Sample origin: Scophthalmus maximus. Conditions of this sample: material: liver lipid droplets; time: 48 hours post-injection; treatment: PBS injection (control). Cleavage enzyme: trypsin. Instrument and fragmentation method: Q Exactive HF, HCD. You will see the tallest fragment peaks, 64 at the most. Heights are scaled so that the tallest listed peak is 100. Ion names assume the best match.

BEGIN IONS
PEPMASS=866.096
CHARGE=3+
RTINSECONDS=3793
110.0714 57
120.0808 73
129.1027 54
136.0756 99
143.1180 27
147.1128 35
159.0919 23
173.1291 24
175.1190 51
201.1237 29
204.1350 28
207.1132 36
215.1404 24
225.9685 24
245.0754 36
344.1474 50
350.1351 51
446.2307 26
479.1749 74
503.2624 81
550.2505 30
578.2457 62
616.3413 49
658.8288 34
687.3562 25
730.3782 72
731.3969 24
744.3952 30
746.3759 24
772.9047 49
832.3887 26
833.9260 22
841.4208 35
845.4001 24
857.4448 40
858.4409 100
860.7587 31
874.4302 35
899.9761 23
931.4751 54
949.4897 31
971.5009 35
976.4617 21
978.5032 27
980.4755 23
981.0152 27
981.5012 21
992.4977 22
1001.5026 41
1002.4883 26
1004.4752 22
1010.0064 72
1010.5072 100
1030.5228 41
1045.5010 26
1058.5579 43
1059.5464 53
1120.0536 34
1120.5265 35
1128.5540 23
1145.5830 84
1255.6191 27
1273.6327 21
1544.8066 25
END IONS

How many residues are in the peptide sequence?
24 residues.

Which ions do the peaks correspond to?
147.1128 y1 +K, 204.1350 y2 +G, 446.2307 y4 +NQ, 503.2624 y5 +G, 616.3413 y6 +L, 730.3782 y7 +N, 858.4409 y8 +Q, 1058.5579 y10 +SI, 1145.5830 y11 +S, 1273.6327 y12 +Q, 744.3952 y14^2 +TL, 1010.0064 y19^2, 1059.5464 y20^2 +V, 350.1351 b3 +AYD, 479.1749 b4 +E, 578.2457 b5 +V, 129.1027 y1-18, 841.4208 y8-17, 1128.5540 y11-17, 1255.6191 y12-18, 1001.5026 y19-17^2, 207.1132 a2, 550.2505 a5, 173.1291 int(SL-28), 201.1237 int(SL), 215.1404 int(TL), 245.0754 int(DE), 344.1474 int(DEV), 136.0756 imm(Y), 1010.5072 y19^2+i

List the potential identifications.
AYDEVPM(ox)SLSTLQSSIQNLGNQGK [strong, 90%]